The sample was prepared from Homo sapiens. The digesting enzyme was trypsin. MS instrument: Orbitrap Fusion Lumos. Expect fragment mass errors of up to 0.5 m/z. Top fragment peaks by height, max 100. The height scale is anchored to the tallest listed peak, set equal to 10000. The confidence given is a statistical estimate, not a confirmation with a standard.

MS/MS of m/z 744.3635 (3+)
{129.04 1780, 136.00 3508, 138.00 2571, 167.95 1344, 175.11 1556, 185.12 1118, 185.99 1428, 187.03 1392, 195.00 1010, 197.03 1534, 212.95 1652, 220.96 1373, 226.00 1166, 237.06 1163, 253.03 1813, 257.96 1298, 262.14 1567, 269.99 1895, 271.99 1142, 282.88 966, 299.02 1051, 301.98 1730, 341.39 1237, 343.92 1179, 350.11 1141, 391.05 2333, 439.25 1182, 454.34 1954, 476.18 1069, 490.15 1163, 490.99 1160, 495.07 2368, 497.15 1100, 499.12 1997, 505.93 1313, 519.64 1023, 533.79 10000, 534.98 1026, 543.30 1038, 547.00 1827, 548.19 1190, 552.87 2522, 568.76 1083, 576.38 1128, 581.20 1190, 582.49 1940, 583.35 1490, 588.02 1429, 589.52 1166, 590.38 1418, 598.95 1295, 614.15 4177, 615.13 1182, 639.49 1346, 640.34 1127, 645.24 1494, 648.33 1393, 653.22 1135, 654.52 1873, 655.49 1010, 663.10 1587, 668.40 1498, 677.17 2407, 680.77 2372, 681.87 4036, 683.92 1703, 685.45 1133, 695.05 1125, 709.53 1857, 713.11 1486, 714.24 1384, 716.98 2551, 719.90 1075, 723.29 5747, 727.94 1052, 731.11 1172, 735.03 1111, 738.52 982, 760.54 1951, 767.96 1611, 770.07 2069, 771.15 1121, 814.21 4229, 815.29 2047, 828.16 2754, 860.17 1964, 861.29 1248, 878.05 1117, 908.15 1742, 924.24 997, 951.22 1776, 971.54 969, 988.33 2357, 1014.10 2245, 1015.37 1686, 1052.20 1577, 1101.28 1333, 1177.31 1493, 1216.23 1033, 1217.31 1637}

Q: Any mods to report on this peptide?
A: Yes; oxidation on M14.

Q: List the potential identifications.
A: LRGTADVTHDLQEM[+15.9949]KEESR [0.99]

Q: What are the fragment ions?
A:
136.00,b2++
175.11,y1+
253.03,b2-NH3+
262.14,y2+
269.99,b2+
299.02,a3+
391.05,y3+
476.18,b9++
499.12,b5+
533.79,b10++
590.38,b11++
614.15,b6+
615.13,b6+ iso1
738.52,p-H2O+++
814.21,b8+
815.29,b8+ iso1
924.24,y7+

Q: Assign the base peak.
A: The signal at m/z 533.79 corresponds to b10++, namely the first 10 residues (LRGTADVTHD), charge 2+.

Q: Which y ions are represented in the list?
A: y1, y2, y3 and y7.

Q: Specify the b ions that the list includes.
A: b2, b5, b6, b8, b9, b10 and b11.